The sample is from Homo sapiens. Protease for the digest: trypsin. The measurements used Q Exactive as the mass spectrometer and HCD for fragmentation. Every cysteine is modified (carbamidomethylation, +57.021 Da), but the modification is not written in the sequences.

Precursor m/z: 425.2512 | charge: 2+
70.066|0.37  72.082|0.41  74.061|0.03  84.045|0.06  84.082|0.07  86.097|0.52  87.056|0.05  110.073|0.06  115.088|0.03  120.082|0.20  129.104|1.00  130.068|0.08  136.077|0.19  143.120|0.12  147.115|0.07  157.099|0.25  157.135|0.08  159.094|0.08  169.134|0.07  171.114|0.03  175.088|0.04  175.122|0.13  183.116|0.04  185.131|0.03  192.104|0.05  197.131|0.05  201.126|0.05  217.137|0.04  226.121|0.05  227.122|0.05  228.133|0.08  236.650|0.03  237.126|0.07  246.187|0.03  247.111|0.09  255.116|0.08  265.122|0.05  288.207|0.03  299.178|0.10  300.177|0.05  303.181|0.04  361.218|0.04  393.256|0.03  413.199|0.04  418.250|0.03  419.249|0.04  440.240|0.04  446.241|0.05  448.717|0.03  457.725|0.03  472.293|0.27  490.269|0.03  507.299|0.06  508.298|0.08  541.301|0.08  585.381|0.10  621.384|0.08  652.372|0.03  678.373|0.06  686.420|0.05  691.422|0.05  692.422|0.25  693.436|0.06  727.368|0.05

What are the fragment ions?
70.066,immonium P
74.061,immonium T
86.097,immonium L/I
136.077,immonium Y
175.122,y1
228.133,y4-NH3(2+)
236.650,y4(2+)
237.126,a2
247.111,b2-H2O
265.122,b2
288.207,y2
472.293,y4
585.381,y5
686.420,y6

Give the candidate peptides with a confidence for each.
YTLPSLR (probable)

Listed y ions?
y1, y2, y4, y5 and y6.

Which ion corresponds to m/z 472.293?
The ion y4 accounts for m/z 472.293: the last 4 residues (PSLR), charge 1+.

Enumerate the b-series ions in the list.
b2.

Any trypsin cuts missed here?
No, none.